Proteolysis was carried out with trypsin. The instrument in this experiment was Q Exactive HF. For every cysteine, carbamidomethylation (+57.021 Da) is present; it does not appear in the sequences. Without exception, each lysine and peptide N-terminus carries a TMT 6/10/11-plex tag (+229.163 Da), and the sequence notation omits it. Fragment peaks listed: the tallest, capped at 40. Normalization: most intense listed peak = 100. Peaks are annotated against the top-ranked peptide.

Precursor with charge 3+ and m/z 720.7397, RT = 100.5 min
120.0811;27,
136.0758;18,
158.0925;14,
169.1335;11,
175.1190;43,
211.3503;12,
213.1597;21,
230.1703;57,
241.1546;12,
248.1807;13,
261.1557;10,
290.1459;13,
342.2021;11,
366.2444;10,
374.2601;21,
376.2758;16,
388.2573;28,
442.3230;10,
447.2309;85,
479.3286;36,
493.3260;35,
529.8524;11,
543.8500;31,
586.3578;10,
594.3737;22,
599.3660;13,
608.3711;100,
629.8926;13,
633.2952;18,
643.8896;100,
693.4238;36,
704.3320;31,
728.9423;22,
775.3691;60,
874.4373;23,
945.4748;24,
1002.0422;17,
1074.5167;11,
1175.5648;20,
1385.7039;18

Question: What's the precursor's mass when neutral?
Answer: 2159.197 Da; that is (m/z − 1.00728) times 3.

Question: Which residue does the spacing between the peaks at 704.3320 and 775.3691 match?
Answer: Between the peaks lies a gap of 71.0371, matching alanine (A), for which the residue mass is 71.0371.

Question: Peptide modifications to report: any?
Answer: None.

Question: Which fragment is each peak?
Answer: 175.1190 y1, 447.2309 y4, 633.2952 y6, 704.3320 y7, 775.3691 y8, 874.4373 y9, 945.4748 y10, 1074.5167 y11, 1175.5648 y12, 1385.7039 y14, 388.2573 b3++, 493.3260 b5++, 543.8500 b6++, 608.3711 b7++, 643.8896 b8++, 693.4238 b9++, 728.9423 b10++, 158.0925 y1-NH3, 599.3660 b7-H2O++, 230.1703 cleaved tag

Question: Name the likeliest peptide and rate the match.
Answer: SKTPLTEAVAAADSQGR
Confidence in the match: 0.99
Not ruled out: nothing close